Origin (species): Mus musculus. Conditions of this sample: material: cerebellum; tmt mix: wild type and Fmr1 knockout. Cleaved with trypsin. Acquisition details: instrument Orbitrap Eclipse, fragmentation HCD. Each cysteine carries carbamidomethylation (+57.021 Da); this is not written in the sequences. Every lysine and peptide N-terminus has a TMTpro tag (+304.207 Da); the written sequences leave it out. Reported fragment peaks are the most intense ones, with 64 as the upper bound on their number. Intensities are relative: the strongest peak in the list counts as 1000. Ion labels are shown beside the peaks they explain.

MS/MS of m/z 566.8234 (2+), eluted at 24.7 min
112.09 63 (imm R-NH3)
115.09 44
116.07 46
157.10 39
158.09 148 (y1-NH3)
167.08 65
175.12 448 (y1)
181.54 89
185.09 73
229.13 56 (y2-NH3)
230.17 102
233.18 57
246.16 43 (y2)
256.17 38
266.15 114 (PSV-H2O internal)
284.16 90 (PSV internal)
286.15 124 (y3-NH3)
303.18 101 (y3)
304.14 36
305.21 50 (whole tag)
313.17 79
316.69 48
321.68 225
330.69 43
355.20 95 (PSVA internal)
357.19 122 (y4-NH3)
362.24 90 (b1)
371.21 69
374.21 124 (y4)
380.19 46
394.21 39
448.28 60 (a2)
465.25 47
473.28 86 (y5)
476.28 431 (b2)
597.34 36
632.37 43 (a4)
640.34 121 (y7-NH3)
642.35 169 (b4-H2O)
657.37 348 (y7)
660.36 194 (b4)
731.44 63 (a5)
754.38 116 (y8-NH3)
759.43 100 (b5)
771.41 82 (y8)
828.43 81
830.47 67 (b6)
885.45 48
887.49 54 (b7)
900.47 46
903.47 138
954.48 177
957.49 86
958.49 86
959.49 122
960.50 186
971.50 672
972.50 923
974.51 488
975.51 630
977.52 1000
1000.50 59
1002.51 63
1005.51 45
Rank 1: GNPSVAGAR [99%]
Formula: C41[13C]7H82N14[15N]2O15 | Theoretical neutral mass: 1131.6321 Da | Precursor mass error: +0.1 ppm | Matched intensity: 37% | From protein: MAP6 domain-containing protein 1 (Map6d1, Q14BB9) | Protein positions: 50-58 | Organism: Mus musculus | Residues whose order the peaks leave open: P3-S4